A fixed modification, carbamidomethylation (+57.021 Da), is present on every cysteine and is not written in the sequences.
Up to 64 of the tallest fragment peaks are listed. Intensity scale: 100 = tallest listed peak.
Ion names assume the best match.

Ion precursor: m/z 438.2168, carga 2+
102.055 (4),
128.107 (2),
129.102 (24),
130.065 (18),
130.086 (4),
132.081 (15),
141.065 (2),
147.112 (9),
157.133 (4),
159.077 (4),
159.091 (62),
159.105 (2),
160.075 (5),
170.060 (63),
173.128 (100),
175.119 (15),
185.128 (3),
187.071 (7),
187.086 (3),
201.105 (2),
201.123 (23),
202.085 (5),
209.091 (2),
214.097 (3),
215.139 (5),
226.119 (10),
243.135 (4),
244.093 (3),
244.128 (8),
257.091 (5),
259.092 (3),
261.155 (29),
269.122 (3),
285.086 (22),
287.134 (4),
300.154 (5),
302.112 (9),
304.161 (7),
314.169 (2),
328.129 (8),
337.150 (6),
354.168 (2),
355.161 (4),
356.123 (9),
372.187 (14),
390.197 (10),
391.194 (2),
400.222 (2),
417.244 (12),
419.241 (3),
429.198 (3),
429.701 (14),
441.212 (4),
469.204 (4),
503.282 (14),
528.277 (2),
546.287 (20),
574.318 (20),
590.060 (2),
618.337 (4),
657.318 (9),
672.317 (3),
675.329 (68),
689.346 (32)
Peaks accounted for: 102.055 is E immonium; 129.102 is y1-H2O; 130.086 is y1-NH3; 147.112 is y1; 159.091 is W immonium; 244.128 is y2-NH3; 261.155 is y2; 300.154 is internal-DAI; 302.112 is b2; 314.169 is internal-AIE; 372.187 is y3-H2O; 390.197 is y3; 429.198 is internal-DAIE; 429.701 is p-NH3++; 503.282 is y4; 574.318 is y5; 672.317 is y6-NH3; 689.346 is y6
Proposed peptide: WDAIENK
Certainty: confident
Molecular formula: C39H58N10O13; Error: +0.6 ppm; Cleavages seen: 6 of 6; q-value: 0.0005

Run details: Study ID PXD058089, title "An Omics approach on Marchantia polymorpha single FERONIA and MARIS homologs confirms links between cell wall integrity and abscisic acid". The sample is from Marchantia polymorpha. Recorded for this sample: run type: fraction series; material: thallus with rhizoids; pooled conditions: Tak-1, Tak-2, Mpfer-1, Mpmri-1; extract: strong cation exchange fractionation; fraction: SCX fraction 5. Protease for the digest: trypsin. Acquisition: HCD on Q Exactive Plus.